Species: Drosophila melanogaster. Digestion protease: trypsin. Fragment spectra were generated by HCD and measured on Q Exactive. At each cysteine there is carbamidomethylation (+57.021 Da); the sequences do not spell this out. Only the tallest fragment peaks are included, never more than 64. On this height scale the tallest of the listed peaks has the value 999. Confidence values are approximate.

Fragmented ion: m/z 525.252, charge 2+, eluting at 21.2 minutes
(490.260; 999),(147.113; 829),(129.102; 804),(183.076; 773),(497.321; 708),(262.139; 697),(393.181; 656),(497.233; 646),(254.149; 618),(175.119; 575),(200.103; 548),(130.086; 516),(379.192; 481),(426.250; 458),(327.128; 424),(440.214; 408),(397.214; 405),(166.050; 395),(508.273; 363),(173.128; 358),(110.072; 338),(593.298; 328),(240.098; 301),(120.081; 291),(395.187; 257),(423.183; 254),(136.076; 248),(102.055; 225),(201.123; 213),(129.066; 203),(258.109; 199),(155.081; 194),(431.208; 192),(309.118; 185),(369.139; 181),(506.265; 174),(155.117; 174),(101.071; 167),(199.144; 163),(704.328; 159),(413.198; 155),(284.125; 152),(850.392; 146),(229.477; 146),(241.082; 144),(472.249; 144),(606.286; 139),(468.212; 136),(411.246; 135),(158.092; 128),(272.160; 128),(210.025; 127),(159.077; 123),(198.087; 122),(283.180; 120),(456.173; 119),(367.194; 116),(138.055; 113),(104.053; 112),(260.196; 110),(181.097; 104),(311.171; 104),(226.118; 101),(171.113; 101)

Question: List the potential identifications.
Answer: AQEQSIMDK (0.99)

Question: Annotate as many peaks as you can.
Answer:
- y1, 147.113
- y2, 262.139
- y3, 393.181
- y4, 506.265
- y5, 593.298
- y7, 850.392
- b2, 200.103
- y1-H2O, 129.102
- y1-NH3, 130.086
- y6-NH3, 704.328
- b2-NH3, 183.076
- immonium Q, 101.071
- immonium E, 102.055
- immonium M, 104.053

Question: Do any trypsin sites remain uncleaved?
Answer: No site was missed.

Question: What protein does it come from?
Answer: RE27227p (CstF64, Q86NL1), residues 5 to 13.

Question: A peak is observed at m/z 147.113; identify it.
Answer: The annotation at m/z 147.113 is y1, which stands for the last residue (K), charge 1+.